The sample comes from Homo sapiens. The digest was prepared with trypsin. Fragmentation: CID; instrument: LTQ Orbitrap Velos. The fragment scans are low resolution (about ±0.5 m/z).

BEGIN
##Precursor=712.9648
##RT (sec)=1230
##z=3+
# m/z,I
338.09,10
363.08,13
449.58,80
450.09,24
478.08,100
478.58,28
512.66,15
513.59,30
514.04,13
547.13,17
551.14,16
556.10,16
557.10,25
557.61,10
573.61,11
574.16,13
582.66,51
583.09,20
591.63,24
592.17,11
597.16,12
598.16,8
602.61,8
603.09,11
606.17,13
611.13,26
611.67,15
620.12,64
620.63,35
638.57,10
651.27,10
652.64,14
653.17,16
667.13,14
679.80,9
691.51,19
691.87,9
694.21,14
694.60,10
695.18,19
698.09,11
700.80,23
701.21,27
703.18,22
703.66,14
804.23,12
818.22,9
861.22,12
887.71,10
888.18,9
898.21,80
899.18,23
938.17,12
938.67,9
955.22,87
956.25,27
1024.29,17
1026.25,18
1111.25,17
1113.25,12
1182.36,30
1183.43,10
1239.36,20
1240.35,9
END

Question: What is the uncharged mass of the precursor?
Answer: The m/z less the proton mass (1.00728), all multiplied by 3, is 2135.873 Da.

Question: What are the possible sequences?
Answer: KEDSCQLGYSAGPCM[+15.9949]GMTSR
Est. probability: 95%
Lower-ranked matches: KEDSCQLGYSAGPCMGM[+15.9949]TSR (5%)
Too few site-determining ions to place the modification firmly.

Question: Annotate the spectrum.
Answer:
y3+	363.08
y5+	551.14
y6+	698.09
y8+	898.21
y8++	449.58
y9+	955.22
y9++	478.08
y10+	1026.25
y10++	513.59
y11+	1113.25
y11++	557.10
y12++	638.57
y13++	667.13
b7+	804.23
b8+	861.22
b9+	1024.29
b9++	512.66
b10+	1111.25
b10++	556.10
b11+	1182.36
b11++	591.63
b12+	1239.36
b12++	620.12
b17++	887.71
b10-H2O++	547.13
b11-H2O++	582.66
b12-H2O++	611.13
b18++ or y9-NH3+	938.17
y8+ iso1	899.18
y9+ iso1	956.25
b11+ iso1	1183.43
b12+ iso1	1240.35